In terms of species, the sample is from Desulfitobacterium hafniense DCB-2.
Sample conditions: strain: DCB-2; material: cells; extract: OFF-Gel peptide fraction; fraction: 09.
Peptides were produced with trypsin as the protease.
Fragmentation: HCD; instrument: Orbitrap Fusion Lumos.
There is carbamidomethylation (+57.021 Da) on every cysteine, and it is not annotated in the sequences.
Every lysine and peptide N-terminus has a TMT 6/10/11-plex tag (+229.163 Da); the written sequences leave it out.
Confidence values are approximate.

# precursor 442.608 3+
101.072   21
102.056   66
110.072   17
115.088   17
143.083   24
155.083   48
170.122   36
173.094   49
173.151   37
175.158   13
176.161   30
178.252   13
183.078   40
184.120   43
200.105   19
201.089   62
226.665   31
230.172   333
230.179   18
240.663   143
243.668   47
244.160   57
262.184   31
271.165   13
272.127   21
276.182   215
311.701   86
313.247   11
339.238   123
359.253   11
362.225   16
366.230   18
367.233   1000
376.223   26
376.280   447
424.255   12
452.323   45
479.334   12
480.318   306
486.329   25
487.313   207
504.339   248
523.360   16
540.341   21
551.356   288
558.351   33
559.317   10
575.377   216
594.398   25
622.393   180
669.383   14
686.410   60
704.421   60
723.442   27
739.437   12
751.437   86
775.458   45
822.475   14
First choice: HIAAEAQK [confident]
Chemical formula: C53[13C]8H102N14[15N]2O16
Backbone bonds with an ion: 7 of 7
Measured neutral mass: 1324.802 Da
Peptide ends: one end was not made by the enzyme
Order taken from the database: none
Marked peaks: {"367.233": "b1", "376.280": "y1", "230.172": "cleaved tag", "480.318": "b2", "551.356": "b3", "504.339": "y2", "575.377": "y3", "276.182": "b3^2+", "487.313": "y2-17", "622.393": "b4", "240.663": "b2^2+", "339.238": "a1", "311.701": "b4^2+", "751.437": "b5", "102.056": "imm E", "201.089": "AE internal", "704.421": "y4", "686.410": "y4-18", "244.160": "y2-17^2+", "173.094": "AE-28 internal", "452.323": "a2", "775.458": "y5", "184.120": "b1^2+", "183.078": "AE-18 internal", "558.351": "y3-17", "723.442": "a5", "376.223": "b5^2+", "594.398": "a4", "486.329": "y2-18", "143.083": "AA internal", "101.072": "imm Q", "272.127": "AAE internal", "200.105": "AQ internal", "115.088": "AA-28 internal", "110.072": "imm H", "523.360": "a3", "822.475": "b6", "359.253": "y1-17"}